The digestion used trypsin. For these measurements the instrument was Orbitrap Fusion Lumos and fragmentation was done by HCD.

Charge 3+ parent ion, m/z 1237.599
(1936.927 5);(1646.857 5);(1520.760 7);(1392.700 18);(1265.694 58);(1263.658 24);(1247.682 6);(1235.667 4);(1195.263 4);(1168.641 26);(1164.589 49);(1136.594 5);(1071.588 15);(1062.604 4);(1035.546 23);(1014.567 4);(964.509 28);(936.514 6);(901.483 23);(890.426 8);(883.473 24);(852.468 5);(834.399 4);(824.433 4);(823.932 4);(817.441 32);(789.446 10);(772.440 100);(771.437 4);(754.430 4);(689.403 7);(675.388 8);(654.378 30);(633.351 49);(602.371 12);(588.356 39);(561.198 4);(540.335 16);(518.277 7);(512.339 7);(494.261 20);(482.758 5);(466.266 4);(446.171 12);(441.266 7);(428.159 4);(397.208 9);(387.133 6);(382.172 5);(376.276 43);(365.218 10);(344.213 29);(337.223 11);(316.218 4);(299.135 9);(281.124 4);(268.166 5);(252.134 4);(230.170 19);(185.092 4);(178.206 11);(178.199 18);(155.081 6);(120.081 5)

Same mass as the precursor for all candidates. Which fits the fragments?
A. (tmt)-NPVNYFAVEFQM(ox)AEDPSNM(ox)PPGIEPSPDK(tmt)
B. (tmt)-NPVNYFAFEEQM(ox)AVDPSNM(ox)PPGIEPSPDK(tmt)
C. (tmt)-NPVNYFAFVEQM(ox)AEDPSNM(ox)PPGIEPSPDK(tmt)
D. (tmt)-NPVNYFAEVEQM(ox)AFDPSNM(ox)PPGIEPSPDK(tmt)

Answer: D
Matched b and y ions stand at 18 for A, 17 for B, 17 for C and 21 for D.

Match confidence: 99%
Labelled peaks: y1 at 376.28, y3 at 588.36, y4 at 675.39, y5 at 772.44, y6 at 901.48, y7 at 1014.57, y8 at 1071.59, y9 at 1168.64, y10 at 1265.69, y10++ at 633.35, b1 at 344.21, b2 at 441.27, b3 at 540.34, b4 at 654.38, b5 at 817.44, b6 at 964.51, b7 at 1035.55, b8 at 1164.59, b9 at 1263.66, b10 at 1392.70, b11 at 1520.76, y5-H2O at 754.43, y6-H2O at 883.47, y10-H2O at 1247.68, y14-CH4SO at 1646.86, b15-CH4SO at 1936.93, a1 at 316.22, a3 at 512.34, a5 at 789.45, a6 at 936.51, a8 at 1136.59, a9 at 1235.67, internal PG at 155.08, internal PS at 185.09, internal PPG at 252.13, internal PGI at 268.17, internal PSN-H2O at 281.12, internal PSN at 299.14, internal PPGI at 365.22, internal PGIE at 397.21, internal PSNM(ox) at 446.17, internal PPGIE at 494.26, Imm-F at 120.08, tag ion at 230.17